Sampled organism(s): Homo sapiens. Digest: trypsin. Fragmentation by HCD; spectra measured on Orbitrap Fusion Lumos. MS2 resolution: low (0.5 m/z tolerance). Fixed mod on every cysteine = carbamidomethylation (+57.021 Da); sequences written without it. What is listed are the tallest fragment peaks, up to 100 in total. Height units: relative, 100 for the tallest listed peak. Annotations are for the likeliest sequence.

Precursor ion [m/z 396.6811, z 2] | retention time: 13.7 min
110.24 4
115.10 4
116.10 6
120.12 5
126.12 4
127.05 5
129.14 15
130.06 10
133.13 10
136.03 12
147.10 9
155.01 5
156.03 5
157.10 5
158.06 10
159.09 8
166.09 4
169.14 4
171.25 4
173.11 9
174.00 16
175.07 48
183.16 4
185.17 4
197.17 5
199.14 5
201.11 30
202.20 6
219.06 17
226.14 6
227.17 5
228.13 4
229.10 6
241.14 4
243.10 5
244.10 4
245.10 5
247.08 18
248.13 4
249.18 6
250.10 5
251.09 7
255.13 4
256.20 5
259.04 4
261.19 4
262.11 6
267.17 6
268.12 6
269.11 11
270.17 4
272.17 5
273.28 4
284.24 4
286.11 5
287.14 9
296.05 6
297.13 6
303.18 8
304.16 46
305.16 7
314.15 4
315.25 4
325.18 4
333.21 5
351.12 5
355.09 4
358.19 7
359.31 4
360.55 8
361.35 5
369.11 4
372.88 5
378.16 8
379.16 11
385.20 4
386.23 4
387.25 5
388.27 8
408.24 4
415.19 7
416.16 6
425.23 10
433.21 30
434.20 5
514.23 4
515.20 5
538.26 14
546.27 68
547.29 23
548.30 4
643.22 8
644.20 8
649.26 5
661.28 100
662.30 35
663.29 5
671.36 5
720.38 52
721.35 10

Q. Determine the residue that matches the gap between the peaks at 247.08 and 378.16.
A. The observed gap, 131.08, agrees with the residue mass of methionine (M), 131.04.

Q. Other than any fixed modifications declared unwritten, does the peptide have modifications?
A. No reportable modification.

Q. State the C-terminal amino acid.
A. That is leucine or isoleucine (L/I).

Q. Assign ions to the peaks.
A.
| m/z | ion |
|---|---|
| 183.16 | b2-NH3 |
| 229.10 | y2-H2O |
| 247.08 | y2 |
| 269.11 | b3-H2O |
| 287.14 | b3 |
| 358.19 | b4 |
| 378.16 | y3 |
| 415.19 | b5 |
| 546.27 | b6 |
| 547.29 | b6 iso1 |
| 643.22 | b7-H2O |
| 644.20 | b7-NH3 |
| 661.28 | b7 |
| 662.30 | b7 iso1 |
| 721.35 | y7 |

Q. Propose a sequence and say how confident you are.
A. AQSAGMDL
P(correct): 99%

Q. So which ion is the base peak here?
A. The annotation at m/z 661.28 is b7, which stands for the first 7 residues (AQSAGMD), charge 1+.

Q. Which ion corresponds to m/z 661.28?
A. The m/z 661.28 peak is b7, meaning the first 7 residues (AQSAGMD), charge 1+.